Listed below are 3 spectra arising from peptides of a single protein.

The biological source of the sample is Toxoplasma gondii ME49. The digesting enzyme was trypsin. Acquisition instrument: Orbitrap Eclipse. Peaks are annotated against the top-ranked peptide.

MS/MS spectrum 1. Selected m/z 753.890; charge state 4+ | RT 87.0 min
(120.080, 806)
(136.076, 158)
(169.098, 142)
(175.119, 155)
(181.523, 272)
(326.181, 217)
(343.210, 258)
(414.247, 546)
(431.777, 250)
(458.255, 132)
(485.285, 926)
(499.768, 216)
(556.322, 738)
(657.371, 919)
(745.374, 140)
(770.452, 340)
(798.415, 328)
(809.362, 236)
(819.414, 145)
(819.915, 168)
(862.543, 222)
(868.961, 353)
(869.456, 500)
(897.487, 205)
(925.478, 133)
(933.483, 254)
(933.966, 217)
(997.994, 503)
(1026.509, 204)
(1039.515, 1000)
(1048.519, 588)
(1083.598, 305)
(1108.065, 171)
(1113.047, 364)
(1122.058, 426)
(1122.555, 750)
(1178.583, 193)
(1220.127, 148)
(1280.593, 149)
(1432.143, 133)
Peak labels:
y1: 175.12
y3: 343.21
y4: 414.25
y5: 485.29
y6: 556.32
y7: 657.37
y8: 770.45
y22^2: 1108.07
b7: 798.42
b8: 897.49
b9^2: 499.77
b16^2: 819.41
b17^2: 868.96
b18^2: 933.48
b19^2: 997.99
b20^2: 1048.52
b21^2: 1122.06
b22^2: 1178.58
y3-NH3: 326.18
b20-H2O^2: 1039.52
b21-H2O^2: 1113.05
b23-H2O^2: 1220.13
internal AP: 169.10
F immonium: 120.08
b16^2 M+1: 819.92
b17^2 M+1: 869.46
b21^2 M+1: 1122.56
What it could be:
1. RGVELNEVTSSGLTHGVEETFLTAAAPAR 99%

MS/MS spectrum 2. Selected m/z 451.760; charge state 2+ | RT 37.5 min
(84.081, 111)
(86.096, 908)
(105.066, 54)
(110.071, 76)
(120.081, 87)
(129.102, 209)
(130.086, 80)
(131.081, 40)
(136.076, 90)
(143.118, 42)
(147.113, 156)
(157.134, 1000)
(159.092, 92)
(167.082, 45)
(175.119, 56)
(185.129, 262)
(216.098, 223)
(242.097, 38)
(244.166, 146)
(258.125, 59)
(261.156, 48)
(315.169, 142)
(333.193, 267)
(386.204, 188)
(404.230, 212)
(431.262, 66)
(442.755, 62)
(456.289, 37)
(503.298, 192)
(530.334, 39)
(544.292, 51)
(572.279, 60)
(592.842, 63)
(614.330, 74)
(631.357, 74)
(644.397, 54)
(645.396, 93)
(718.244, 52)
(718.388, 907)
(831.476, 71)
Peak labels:
y1: 147.11
y2: 333.19
y3: 404.23
y4: 503.30
y5: 631.36
y6: 718.39
y7: 831.48
b2: 185.13
y1-H2O: 129.10
y1-NH3: 130.09
y5-NH3: 614.33
a2: 157.13
a3: 244.17
prec-H2O^2: 442.76
internal SQ: 216.10
internal AW: 258.13
internal SQV: 315.17
internal SQVA: 386.20
K-NH3 immonium: 84.08
L/I immonium: 86.10
W immonium: 159.09
What it could be:
1. ALSQVAWK 99%

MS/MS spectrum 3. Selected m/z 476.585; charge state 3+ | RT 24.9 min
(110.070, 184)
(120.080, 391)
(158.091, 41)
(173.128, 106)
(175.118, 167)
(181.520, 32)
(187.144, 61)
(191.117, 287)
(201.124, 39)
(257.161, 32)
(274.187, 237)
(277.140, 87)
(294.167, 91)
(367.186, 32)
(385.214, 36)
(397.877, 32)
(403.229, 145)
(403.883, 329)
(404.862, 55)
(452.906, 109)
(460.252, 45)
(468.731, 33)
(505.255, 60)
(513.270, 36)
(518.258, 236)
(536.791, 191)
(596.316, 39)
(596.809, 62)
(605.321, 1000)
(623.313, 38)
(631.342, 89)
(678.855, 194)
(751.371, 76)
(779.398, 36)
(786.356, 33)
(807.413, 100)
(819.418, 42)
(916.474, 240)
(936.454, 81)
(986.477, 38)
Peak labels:
y1: 175.12
y2: 274.19
y3: 403.23
y4: 518.26
y5: 631.34
y7: 819.42
y8: 916.47
y9^2: 536.79
y10^2: 605.32
y10^3: 403.88
y11^2: 678.86
y11^3: 452.91
y1-NH3: 158.09
y2-NH3: 257.16
y10-H2O^2: 596.32
y10-NH3^2: 596.81
b7-H2O: 779.40
a2: 191.12
internal HR: 294.17
H immonium: 110.07
F immonium: 120.08
What it could be:
1. AFHRPSTLDEVR 99%

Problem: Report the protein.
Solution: PhoD-like phosphatase metallophosphatase domain-containing protein (TGME49_252380, S8GTI2).

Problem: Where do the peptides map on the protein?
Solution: AFHRPSTLDEVR (186-197), RGVELNEVTSSGLTHGVEETFLTAAAPAR (561-589), ALSQVAWK (1019-1026).

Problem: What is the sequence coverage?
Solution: 49 of 1222 residues (4%).